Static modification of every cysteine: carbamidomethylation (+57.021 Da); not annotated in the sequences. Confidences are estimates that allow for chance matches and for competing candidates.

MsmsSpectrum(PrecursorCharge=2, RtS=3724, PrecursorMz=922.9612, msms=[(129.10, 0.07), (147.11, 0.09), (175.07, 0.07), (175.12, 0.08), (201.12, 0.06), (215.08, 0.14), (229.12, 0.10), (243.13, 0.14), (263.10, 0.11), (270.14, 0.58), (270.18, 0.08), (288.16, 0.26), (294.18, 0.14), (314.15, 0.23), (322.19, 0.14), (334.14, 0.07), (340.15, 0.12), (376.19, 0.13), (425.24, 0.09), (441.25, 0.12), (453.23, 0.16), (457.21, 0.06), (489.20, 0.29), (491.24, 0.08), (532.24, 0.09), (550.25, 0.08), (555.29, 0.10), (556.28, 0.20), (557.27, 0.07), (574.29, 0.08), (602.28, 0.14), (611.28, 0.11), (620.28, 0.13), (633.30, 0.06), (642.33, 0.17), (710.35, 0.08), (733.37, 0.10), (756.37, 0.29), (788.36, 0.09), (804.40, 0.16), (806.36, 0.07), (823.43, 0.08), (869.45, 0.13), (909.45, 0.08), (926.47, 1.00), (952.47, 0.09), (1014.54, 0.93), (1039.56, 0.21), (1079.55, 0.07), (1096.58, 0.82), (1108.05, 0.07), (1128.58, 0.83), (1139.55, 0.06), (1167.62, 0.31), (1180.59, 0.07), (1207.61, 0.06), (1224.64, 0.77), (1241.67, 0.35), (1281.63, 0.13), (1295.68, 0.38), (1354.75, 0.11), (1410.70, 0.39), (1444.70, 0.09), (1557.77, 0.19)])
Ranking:
1) SSIFDAGAGIGLNSNFFK 99%
Modified residues: none
Theoretical neutral mass: 1843.9105 Da
Mass error: -1.4 ppm
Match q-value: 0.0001
Observed mass: 1843.908 Da
Annotated peaks: 129.10 [y1-H2O] | 147.11 [y1] | 175.07 [b2] | 201.12 [int SI] | 263.10 [int FD] | 270.14 [b3-H2O] | 288.16 [b3] | 294.18 [y2] | 334.14 [int FDA] | 376.19 [int IFD] | 441.25 [y3] | 532.24 [b5-H2O] | 550.25 [b5] | 555.29 [y4] | 642.33 [y5] | 756.37 [y6] | 788.36 [b9-H2O] | 806.36 [b9] | 869.45 [y7] | 909.45 [y8-NH3] | 926.47 [y8] | 1039.56 [y9] | 1079.55 [y10-NH3] | 1096.58 [y10] | 1167.62 [y11] | 1207.61 [y12-NH3] | 1224.64 [y12] | 1295.68 [y13] | 1410.70 [y14] | 1557.77 [y15]

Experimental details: The origin of the sample is Synechocystis sp. PCC 6803 substr. GT-I. Sample conditions: strain: PCC 6803 substrain GT-I; material: cells; medium: BG-11; setting: turbidostat photobioreactor, artificial day-night light regime, 7% CO2. Protein cleavage by trypsin. Which instrument and fragmentation? Q Exactive HF and HCD.